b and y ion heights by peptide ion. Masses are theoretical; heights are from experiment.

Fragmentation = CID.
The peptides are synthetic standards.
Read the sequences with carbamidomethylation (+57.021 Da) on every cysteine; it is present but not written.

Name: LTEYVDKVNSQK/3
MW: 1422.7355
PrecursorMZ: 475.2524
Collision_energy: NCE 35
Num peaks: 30
138.089 1 y2²⁺
147.113 1 y1
215.139 9 b2
238.627 1 y4²⁺
275.171 1 y2
288.161 1 y5²⁺
344.182 1 b3
352.208 2 y6²⁺
362.203 1 y3
409.722 4 y7²⁺
425.221 1 b7²⁺
459.256 9 y8²⁺
476.246 1 y4
507.245 1 b4
531.777 1 b9²⁺
540.788 23 y9²⁺
575.293 1 b10²⁺
575.315 1 y5
605.309 100 y10²⁺
639.322 1 b11²⁺
655.833 46 y11²⁺
703.410 1 y6
721.340 1 b6
818.437 1 y7
849.435 1 b7
917.505 1 y8
948.504 1 b8
1062.547 1 b9
1080.568 1 y9
1149.579 1 b10

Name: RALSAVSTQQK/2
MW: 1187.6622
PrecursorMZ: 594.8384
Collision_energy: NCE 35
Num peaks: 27
228.146 2 b2
250.153 1 b5²⁺
275.171 15 y2
296.158 1 y5²⁺
299.687 9 b6²⁺
341.230 10 b3
343.203 3 b7²⁺
381.211 1 y7²⁺
393.727 2 b8²⁺
403.230 6 y3
428.262 11 b4
457.756 2 b9²⁺
481.269 3 y9²⁺
499.299 51 b5
504.278 20 y4
516.788 1 y10²⁺
521.786 12 b10²⁺
598.367 37 b6
685.399 45 b7
690.378 9 y6
761.415 4 y7
786.447 45 b8
848.447 6 y8
914.505 100 b9
961.531 4 y9
1032.568 8 y10
1042.564 54 b10

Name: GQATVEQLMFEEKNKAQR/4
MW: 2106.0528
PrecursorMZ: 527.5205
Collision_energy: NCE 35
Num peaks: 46
152.092 1 y2²⁺
168.108 1 y4³⁺
175.119 1 y1
186.087 10 b2
206.122 1 y5³⁺
251.658 1 y4²⁺
257.124 5 b3
291.835 1 y7³⁺
303.178 1 y2
308.680 1 y5²⁺
358.172 1 b4
372.727 1 y6²⁺
374.215 1 y3
383.872 1 y9³⁺
427.552 1 y10³⁺
457.241 1 b5
465.247 2 y11³⁺
501.770 3 y8²⁺
507.933 3 y12³⁺
575.304 4 y9²⁺
578.622 1 b15³⁺
586.283 1 b6
602.301 1 b16³⁺
616.353 1 y5
641.332 100 y16³⁺
644.988 1 b17³⁺
697.366 5 y11²⁺
714.342 1 b7
744.448 1 y6
746.361 1 b13²⁺
761.396 2 y12²⁺
803.383 1 b14²⁺
825.917 2 y13²⁺
827.426 1 b8
867.430 1 b15²⁺
873.490 1 y7
875.451 2 y14²⁺
902.949 1 b16²⁺
925.975 1 y15²⁺
958.466 1 b9
1002.533 1 y8
1149.601 1 y9
1234.577 1 b11
1280.642 1 y10
1363.620 1 b12
1393.726 1 y11

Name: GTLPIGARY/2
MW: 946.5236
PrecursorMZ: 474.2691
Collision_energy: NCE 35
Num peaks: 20
159.076 1 b2
182.081 4 y1
272.160 7 b3
290.166 1 y5²⁺
338.182 2 y2
338.692 97 y6²⁺
369.213 2 b4
383.732 5 b8²⁺
395.235 41 y7²⁺
409.219 3 y3
445.758 1 y8²⁺
466.241 13 y4
482.297 4 b5
539.319 2 b6
579.325 4 y5
610.356 2 b7
676.378 100 y6
766.457 8 b8
789.462 3 y7
890.509 1 y8